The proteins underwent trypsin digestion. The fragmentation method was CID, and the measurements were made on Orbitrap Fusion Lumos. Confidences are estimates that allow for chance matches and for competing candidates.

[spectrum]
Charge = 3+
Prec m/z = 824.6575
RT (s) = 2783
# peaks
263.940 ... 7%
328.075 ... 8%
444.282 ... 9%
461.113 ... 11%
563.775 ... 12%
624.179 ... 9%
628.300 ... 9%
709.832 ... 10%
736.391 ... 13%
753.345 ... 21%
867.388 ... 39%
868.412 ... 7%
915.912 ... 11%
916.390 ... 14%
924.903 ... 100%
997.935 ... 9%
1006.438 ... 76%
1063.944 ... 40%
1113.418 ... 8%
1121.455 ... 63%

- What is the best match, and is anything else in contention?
  1. DDDDYDNNSYEKDM[Oxidation]YESPIK | confident

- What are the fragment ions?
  {"328.075": "b3-H2O", "444.282": "y4", "461.113": "b4", "563.775": "y9 2+", "624.179": "b5", "628.300": "y10 2+", "709.832": "y11 2+", "736.391": "y6", "753.345": "y12 2+", "867.388": "y14 2+", "916.390": "y15-NH3 2+", "924.903": "y15 2+", "997.935": "y16-NH3 2+", "1006.438": "y16 2+", "1063.944": "y17 2+", "1121.455": "y18 2+"}

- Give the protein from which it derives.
  Serine-repeat antigen protein 6 (SERA6, Q9TY96), residues 567 to 586.

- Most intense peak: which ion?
  Identity of m/z 924.903: y15 2+ - the last 15 residues (DNNSYEKDMYESPIK), charge 2+.